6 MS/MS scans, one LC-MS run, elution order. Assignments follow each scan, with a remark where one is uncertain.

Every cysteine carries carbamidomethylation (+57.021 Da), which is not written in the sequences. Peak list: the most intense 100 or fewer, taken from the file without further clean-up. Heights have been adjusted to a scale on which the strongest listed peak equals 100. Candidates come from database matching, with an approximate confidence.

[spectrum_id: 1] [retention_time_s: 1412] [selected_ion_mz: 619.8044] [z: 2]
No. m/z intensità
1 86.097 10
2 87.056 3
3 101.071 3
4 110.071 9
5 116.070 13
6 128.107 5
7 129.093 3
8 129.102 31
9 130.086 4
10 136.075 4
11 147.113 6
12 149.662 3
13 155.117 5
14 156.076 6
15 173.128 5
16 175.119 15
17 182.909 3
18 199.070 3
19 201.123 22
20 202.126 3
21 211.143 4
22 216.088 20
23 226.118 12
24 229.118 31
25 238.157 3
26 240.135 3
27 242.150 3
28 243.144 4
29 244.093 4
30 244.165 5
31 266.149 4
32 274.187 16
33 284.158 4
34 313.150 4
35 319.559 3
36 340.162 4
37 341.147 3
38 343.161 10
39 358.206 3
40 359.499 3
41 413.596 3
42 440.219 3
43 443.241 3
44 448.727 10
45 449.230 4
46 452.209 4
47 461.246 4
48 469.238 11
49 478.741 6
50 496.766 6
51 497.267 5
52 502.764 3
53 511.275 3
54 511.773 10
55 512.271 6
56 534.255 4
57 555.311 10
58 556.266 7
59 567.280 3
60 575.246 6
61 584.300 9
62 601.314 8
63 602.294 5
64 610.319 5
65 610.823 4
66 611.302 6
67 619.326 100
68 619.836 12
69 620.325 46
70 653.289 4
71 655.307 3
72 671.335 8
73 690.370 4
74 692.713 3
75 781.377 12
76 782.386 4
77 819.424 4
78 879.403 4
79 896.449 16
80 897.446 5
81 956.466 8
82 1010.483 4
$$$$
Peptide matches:
1. VENPQSPENKP	0.99
Modified residues: none
Chemical formula: C52H83N15O20
Backbone bonds with an ion: 8 of 10
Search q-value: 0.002
Matched peaks: 87.06 immonium N, 101.07 immonium Q, 116.07 y1, 201.12 a2, 202.13 a2 isotope, 229.12 b2, 244.17 y2, 313.15 internal-PQS, 340.16 internal-NPQ, 341.15 internal-ENP, 343.16 b3, 358.21 y3, 440.22 b4, 448.73 y8++, 449.23 y8++ isotope, 469.24 y4-H2O, 567.28 y5-NH3, 584.30 y5, 611.30 precursor-NH3++, 653.29 internal-PQSPEN, 655.31 b6, 671.34 y6, 781.38 y7-H2O, 782.39 y7-H2O isotope, 879.40 y8-NH3, 896.45 y8, 897.45 y8 isotope, 1010.48 y9

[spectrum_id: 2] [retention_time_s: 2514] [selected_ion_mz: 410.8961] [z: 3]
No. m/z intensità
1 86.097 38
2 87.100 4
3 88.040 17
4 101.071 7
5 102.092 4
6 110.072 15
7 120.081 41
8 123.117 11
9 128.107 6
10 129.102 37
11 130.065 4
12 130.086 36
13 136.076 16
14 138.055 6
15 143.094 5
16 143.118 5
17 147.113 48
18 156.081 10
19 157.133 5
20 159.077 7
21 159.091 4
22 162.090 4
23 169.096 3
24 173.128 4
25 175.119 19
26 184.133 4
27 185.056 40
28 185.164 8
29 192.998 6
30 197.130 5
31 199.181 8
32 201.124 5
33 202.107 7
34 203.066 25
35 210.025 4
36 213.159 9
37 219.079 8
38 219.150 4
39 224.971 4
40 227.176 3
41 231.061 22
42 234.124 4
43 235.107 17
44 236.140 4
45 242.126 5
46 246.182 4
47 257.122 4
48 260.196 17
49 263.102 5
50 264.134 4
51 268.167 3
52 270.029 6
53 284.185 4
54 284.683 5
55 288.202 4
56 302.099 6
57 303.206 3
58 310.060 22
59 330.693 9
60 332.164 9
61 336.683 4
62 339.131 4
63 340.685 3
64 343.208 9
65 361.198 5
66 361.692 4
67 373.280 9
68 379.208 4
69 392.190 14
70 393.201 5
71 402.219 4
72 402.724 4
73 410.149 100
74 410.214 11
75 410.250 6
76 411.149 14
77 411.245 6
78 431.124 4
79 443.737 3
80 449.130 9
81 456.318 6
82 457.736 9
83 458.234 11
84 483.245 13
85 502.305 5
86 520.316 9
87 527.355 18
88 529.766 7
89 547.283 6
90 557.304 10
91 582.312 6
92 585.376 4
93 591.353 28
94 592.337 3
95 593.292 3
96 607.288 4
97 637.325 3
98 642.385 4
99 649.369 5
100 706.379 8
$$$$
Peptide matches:
1. (ac)-FRHVFGQAVK	0.50
2. other	0.50
Matched peaks: 101.07 immonium Q, 110.07 immonium H, 120.08 immonium F, 129.10 y1-H2O, 130.09 y1-NH3, 147.11 y1, 162.09 a1, 242.13 b3++, 246.18 y2, 457.74 b7++, 458.23 b7++ isotope, 483.25 b3, 502.31 y5, 582.31 b4, 649.37 y6

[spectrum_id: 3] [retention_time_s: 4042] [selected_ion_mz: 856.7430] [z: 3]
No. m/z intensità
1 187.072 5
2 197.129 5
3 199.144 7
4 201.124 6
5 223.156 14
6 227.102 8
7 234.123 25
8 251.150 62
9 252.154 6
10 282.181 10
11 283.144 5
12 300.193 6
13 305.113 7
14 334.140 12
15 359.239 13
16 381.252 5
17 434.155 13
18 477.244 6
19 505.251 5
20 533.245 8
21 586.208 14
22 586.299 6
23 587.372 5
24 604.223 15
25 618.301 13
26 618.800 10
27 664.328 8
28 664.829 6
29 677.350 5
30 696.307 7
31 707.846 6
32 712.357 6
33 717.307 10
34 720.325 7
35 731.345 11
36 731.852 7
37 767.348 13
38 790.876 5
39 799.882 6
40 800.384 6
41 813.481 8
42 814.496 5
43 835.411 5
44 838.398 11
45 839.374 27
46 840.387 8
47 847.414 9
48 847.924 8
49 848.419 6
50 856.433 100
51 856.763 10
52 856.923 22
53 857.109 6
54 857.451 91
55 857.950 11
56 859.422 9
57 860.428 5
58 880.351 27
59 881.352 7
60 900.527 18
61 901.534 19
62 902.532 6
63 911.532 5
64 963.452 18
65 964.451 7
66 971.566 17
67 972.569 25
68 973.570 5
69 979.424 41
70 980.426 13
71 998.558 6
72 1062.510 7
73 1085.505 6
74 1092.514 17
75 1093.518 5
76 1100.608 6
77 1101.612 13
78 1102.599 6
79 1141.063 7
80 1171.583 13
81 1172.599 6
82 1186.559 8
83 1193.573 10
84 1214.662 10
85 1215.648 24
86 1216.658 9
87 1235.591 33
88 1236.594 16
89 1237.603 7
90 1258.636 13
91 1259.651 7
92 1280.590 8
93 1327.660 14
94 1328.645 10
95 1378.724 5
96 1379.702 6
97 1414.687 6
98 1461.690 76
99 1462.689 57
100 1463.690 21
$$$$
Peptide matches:
1. VVTVFSVADGYS(fo)ENNVFYGHHAK	0.35
2. other	0.65
Matched peaks: 199.14 b2, 201.12 y2-NH3, 282.18 b3-H2O, 300.19 b3, 381.25 b4-H2O, 712.36 y6, 859.42 y7, 860.43 y7 isotope, 1085.51 y19++, 1186.56 y10, 1235.59 b12-H2O, 1236.59 b12-H2O isotope, 1237.60 b12-H2O 2nd isotope

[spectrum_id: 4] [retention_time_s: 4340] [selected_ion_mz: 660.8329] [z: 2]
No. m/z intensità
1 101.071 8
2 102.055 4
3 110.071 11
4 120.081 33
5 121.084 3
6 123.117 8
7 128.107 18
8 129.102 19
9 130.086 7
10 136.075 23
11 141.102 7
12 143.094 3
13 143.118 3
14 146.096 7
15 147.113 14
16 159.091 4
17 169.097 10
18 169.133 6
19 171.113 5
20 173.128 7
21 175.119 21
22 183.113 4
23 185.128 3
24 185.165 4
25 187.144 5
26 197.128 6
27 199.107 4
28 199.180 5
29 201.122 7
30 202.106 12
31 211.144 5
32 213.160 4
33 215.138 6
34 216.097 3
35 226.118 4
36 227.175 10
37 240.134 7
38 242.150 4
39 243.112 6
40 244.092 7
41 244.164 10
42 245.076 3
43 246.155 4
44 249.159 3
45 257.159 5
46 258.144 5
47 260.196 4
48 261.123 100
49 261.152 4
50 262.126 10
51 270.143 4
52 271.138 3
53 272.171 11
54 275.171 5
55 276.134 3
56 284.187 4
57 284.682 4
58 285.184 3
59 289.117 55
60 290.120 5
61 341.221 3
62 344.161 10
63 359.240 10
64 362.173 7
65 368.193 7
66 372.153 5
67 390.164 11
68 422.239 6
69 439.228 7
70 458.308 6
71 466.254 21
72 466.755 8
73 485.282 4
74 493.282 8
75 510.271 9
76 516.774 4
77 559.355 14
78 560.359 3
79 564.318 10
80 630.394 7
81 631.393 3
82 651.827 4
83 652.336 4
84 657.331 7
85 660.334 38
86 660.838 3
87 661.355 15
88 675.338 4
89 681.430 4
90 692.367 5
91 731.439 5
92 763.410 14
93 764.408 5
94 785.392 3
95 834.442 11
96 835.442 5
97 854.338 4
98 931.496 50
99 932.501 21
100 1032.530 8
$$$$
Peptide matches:
1. (+26)-DFTPAAQAAFQK	0.85
2. other	0.15
Modified residues: an acetaldehyde adduct on the N-terminus
Backbone bonds with an ion: 10 of 11
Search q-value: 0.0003
Matched peaks: 101.07 immonium Q, 120.08 immonium F, 121.08 immonium F isotope, 129.10 y1-H2O, 130.09 y1-NH3, 141.10 internal-PA-CO, 147.11 y1, 169.10 internal-PA, 171.11 internal-TP-CO, 199.11 internal-TP, 240.13 internal-PAA, 257.16 y2-H2O, 258.14 y2-NH3, 261.12 a2, 262.13 a2 isotope, 270.14 internal-TPA, 271.14 internal-AAQ, 275.17 y2, 276.13 internal-FQ, 289.12 b2, 290.12 b2 isotope, 362.17 a3, 368.19 internal-PAAQ, 372.15 b3-H2O, 390.16 b3, 422.24 y3, 439.23 internal-PAAQA, 466.25 y9++, 466.76 y9++ isotope, 493.28 y4, 516.77 y10++, 564.32 y5, 651.83 precursor-H2O++, 675.34 y6-NH3, 692.37 y6, 763.41 y7, 764.41 y7 isotope, 834.44 y8, 835.44 y8 isotope, 931.50 y9, 932.50 y9 isotope, 1032.53 y10

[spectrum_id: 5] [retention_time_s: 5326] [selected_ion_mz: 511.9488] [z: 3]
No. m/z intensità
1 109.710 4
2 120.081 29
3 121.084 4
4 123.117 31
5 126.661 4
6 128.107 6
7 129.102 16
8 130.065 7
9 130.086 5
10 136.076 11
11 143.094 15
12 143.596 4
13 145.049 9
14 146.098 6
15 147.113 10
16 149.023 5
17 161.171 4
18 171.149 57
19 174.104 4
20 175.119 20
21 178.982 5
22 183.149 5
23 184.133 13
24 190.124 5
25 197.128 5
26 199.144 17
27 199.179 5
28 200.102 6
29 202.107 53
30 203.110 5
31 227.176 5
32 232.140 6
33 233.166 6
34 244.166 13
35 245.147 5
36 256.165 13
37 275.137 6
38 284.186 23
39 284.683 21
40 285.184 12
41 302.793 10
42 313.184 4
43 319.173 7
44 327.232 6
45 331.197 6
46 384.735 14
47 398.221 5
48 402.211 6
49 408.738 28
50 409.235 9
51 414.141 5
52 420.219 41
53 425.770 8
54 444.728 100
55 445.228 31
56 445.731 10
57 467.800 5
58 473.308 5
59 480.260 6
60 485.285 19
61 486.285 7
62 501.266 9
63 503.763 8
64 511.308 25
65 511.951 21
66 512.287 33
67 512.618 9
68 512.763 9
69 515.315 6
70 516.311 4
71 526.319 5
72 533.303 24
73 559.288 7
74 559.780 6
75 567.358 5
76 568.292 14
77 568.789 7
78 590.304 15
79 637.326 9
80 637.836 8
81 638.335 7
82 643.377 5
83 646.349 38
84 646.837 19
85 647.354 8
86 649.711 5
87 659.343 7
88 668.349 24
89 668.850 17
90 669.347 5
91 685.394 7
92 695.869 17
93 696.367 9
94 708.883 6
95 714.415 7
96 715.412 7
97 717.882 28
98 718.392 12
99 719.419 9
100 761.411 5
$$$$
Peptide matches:
1. VVGVPVALDLITSGR and a calcium ion in place of two protons (+37.947 Da), position not fixed by the fragments	0.90
Matched peaks: 171.15 a2, 175.12 y1, 199.14 b2, 232.14 y2, 256.17 b3, 319.17 y3, 402.21 y4-H2O, 420.22 y4, 511.95 precursor+++, 512.29 precursor+++ isotope, 512.62 precursor+++ 2nd isotope, 533.30 y5, 590.30 y11++, 659.34 y13-H2O++, 668.35 y13++, 668.85 y13++ isotope, 669.35 y13++ 2nd isotope, 708.88 y14-H2O++, 717.88 y14++

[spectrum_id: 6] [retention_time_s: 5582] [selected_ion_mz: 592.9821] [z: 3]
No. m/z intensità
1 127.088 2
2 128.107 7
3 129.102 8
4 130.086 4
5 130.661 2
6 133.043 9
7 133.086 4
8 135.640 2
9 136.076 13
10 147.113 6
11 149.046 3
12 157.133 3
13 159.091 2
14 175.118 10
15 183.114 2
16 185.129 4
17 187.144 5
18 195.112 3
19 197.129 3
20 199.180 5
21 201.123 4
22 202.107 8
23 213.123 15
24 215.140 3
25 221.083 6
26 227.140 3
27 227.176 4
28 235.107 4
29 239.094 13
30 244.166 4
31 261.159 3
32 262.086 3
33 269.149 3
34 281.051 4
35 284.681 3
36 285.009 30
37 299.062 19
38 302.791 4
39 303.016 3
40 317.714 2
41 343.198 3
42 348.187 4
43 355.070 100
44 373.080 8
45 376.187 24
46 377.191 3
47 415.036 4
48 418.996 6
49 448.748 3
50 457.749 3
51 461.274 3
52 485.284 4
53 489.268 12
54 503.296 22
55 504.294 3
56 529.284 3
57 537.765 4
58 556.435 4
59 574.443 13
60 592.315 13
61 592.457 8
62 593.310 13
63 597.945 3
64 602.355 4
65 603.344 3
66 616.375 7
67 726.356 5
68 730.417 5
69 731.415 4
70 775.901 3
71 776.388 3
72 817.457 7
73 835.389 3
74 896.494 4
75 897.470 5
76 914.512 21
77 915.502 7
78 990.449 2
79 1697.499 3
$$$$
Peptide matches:
1. (ac)-LGYILTCPSNLGTGLR	0.90
Modified residues: acetylation on the N-terminus
Chemical formula: C78H129N21O24S
Backbone bonds with an ion: 11 of 15
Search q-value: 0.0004
Matched peaks: 128.11 a1, 133.04 immonium C(cam), 136.08 immonium Y, 175.12 y1, 185.13 a2, 195.11 b2-H2O, 213.12 b2, 348.19 a3, 376.19 b3, 377.19 b3 isotope, 448.75 y9-H2O++, 457.75 y9++, 461.27 a4, 485.28 y5-H2O, 489.27 b4, 503.30 y5, 537.77 y10++, 602.36 b5, 616.38 y6, 730.42 y7, 731.42 y7 isotope, 817.46 y8, 896.49 y9-H2O, 897.47 y9-NH3, 914.51 y9

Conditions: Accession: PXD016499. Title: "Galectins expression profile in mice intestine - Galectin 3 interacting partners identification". Sample: Mus musculus. Experimental condition: strain: C57BL/6; material: jejunum enterocytes. Cleavage enzyme: trypsin. Note that fragmentation was by HCD.